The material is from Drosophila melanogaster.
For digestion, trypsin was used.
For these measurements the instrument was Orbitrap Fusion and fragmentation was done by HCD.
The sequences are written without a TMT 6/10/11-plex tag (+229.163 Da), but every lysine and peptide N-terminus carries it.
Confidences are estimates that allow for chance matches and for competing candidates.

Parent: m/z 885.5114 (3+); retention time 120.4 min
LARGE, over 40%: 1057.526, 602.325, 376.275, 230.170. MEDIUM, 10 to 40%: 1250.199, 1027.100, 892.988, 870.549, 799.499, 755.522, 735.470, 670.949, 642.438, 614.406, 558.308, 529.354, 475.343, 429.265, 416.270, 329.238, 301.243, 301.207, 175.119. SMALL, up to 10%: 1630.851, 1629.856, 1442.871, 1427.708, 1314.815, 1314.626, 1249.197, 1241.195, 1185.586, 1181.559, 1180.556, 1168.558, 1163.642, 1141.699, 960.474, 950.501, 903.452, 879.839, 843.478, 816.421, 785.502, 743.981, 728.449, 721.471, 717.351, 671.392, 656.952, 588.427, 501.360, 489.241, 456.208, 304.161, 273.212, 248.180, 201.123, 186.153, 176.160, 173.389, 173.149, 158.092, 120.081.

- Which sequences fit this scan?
  VSLLIDKLEQPGSVDLNAER 0.99

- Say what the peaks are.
  y1 (175.119), y2 (304.161), y4 (489.241), y5 (602.325), y6 (717.351), y7 (816.421), y8 (903.452), y9 (960.474), y10 (1057.526), y11 (1185.586), y12 (1314.626), y13 (1427.708), y14^2 (892.988), y15^2 (950.501), y19^2 (1163.642), b1 (329.238), b2 (416.270), b3 (529.354), b4 (642.438), b5 (755.522), b6 (870.549), b7^2 (614.406), b8^2 (670.949), b9^2 (735.470), b10^2 (799.499), b15^2 (1027.100), y1-NH3 (158.092), y11-NH3 (1168.558), a1 (301.243), a3 (501.360), p-NH3^3 (879.839), internal-SL (201.123), internal-PGSVD (456.208), internal-KLEQ (728.449), cleaved tag (230.170)